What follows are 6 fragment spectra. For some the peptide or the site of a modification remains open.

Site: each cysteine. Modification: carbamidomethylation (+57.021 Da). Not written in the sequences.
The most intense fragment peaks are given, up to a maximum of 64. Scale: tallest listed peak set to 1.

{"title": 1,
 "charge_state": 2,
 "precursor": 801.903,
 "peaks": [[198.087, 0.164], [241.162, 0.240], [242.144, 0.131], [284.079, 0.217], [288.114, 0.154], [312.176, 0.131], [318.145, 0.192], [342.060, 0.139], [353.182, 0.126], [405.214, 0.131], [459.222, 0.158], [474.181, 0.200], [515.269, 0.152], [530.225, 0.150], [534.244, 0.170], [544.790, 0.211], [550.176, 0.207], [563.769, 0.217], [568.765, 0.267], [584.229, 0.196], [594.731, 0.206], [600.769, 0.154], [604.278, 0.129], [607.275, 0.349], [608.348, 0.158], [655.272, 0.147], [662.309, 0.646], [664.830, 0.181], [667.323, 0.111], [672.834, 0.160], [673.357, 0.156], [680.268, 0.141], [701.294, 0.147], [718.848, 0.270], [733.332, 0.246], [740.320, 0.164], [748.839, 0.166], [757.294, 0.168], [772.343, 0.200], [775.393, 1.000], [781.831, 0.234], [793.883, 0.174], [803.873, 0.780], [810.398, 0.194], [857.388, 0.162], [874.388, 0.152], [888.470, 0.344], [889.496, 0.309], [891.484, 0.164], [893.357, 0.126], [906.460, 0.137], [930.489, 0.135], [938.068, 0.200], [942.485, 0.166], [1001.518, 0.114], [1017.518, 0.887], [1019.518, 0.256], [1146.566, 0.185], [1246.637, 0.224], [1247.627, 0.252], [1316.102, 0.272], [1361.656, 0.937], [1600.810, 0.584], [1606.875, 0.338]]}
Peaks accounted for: 405.214: y3 +ETR | 534.244: y4 +E | 662.309: y5 +Q | 775.393: y6 +L | 888.470: y7 +L | 1017.518: y8 +E | 1246.637: y10 +TQ | 1361.656: y11 +D | 810.398: b7-H2O | 474.181: internal DTQE
Peptide matches:
* LQDTQELLQEETR | 0.99

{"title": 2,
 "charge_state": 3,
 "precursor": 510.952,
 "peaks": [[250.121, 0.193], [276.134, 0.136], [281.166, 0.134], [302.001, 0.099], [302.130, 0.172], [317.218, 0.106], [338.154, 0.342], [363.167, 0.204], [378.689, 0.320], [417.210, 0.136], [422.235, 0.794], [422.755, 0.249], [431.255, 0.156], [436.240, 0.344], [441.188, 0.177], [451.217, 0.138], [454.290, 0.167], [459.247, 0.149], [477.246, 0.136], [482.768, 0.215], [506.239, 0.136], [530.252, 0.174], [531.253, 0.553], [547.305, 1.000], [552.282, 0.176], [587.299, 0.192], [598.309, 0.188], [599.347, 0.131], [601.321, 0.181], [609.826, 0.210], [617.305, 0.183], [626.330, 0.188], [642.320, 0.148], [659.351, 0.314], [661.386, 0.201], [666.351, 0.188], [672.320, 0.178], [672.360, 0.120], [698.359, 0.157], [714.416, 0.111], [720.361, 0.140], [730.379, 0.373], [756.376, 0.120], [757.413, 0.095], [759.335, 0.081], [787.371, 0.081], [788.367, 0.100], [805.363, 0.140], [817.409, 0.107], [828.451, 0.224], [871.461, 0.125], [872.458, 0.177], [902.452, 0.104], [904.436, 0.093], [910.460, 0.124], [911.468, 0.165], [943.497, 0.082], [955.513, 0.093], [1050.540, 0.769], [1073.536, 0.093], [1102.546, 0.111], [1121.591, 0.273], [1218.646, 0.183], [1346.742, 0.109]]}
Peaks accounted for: 317.218: y3 +AVK | 547.305: y5 +TE | 1050.540: y10 | 1121.591: y11 +A | 1218.646: y12 +P | 609.826: y12++ | 1346.742: y13 +K | 436.240: b9++ | 714.416: y7-NH3
Peptide matches:
* LAKPAS(-18.01)YSAITEAVK | 0.45
* LAKPASYS(-18.01)AITEAVK | 0.45

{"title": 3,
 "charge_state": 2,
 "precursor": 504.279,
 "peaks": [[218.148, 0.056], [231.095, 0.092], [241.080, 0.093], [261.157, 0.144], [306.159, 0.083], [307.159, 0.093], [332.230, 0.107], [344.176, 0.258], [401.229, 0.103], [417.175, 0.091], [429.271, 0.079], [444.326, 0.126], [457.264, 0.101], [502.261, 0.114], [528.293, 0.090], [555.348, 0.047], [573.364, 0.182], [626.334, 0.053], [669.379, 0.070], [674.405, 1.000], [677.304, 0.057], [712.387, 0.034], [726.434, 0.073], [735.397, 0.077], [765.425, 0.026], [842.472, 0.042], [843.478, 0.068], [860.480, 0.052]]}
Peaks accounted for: 218.148: y2 +AK | 444.326: y4 +LL | 573.364: y5 +E | 674.405: y6 +T | 860.480: y7 +W | 555.348: y5-H2O | 842.472: y7-H2O | 306.159: a2 | 231.095: internal TE | 417.175: internal WTE | 457.264: internal TELL
Peptide matches:
* FWTELLAK | 0.99

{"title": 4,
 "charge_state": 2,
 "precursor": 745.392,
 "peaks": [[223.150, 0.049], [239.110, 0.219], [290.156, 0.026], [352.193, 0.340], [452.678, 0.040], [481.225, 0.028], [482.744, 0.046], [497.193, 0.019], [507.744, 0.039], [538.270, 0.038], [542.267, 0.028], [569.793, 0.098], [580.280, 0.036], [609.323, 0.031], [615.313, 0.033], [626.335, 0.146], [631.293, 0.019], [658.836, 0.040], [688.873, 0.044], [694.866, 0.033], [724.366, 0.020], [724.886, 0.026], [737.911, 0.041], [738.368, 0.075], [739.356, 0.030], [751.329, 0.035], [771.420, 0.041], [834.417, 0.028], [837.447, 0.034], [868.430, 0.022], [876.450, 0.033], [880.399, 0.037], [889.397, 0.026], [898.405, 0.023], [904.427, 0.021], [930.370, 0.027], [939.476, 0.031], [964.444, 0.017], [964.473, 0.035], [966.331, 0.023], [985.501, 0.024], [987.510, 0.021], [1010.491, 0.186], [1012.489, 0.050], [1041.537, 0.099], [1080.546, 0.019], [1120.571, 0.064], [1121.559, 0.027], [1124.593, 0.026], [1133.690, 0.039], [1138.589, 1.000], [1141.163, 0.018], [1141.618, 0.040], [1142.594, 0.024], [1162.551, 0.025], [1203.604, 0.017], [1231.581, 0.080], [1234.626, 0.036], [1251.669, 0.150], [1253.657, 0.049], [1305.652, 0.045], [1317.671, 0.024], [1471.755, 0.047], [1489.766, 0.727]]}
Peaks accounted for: no ion series assigned
Peptide matches: no confident match

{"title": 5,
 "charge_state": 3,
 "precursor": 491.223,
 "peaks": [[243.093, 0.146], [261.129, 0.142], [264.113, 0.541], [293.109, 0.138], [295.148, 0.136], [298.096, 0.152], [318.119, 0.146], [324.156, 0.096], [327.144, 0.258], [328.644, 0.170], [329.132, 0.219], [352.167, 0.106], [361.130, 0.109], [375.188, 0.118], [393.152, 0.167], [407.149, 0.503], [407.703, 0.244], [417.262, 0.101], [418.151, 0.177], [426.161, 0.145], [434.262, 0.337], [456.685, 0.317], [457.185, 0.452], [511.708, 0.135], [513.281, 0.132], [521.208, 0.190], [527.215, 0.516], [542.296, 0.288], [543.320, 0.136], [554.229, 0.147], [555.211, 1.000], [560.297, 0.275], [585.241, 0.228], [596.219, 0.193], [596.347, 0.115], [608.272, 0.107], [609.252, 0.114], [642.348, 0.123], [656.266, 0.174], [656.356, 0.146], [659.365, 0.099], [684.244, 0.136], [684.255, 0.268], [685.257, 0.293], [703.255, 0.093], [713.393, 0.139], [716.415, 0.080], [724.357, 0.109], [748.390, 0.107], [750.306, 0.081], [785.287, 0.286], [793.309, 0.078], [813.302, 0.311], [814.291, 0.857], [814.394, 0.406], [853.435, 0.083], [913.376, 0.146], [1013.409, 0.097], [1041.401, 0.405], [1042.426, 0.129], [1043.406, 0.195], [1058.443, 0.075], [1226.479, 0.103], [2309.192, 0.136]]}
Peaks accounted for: 560.297: y5 | 659.365: y6 +V | 684.255: b5 | 813.302: b6 +E | 407.149: b6++ | 456.685: b7++ +V | 1041.401: b8 +E | 521.208: b8++ | 585.241: b9++ +Q | 1226.479: b10 +G | 542.296: y5-H2O | 642.348: y6-NH3 | 418.151: b3-H2O | 555.211: b4-H2O | 1013.409: a8
Peptide matches:
* QCFHE(-18.01)EVEQGVK | 0.50
* QCFHEE(-18.01)VEQGVK | 0.35

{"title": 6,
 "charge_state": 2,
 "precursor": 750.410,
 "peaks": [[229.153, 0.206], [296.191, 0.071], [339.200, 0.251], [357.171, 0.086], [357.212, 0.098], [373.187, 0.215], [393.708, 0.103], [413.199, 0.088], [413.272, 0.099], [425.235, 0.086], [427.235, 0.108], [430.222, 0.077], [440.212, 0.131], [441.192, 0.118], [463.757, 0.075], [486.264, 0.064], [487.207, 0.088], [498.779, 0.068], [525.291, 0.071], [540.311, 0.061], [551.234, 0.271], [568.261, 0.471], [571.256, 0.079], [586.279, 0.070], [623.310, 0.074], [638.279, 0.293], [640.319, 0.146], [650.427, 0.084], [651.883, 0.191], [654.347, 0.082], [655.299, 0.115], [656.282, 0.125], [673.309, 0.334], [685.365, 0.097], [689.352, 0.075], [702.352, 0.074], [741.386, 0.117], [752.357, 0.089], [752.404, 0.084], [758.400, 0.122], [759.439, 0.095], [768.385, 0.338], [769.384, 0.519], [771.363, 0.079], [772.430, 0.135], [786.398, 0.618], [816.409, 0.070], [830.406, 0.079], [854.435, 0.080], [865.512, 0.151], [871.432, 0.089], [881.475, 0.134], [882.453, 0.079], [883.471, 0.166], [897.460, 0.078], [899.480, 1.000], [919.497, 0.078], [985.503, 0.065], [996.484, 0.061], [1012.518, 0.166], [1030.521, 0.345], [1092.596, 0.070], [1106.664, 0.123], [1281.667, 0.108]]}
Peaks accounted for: 229.153: y2 +PI | 357.212: y3 +Q | 357.171: b3 +QDL | 586.279: b5 +TQ | 673.309: b6 +S | 786.398: b7 +L | 899.480: b8 +I | 1030.521: b9 +M | 339.200: y3-H2O | 440.212: b4-H2O | 441.192: b4-NH3 | 568.261: b5-H2O | 655.299: b6-H2O | 656.282: b6-NH3 | 768.385: b7-H2O | 881.475: b8-H2O | 882.453: b8-NH3 | 1012.518: b9-H2O | 758.400: a7 | 373.187: internal MIQ
Peptide matches:
* QDLTQSLIMIQPI | 0.99

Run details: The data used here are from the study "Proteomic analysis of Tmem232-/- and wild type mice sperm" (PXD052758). This sample is of Mus musculus origin. The sample was digested using trypsin. Acquired on timsTOF Pro. Fragment m/z values are singly charged equivalents where a charge could be assigned, and as recorded otherwise.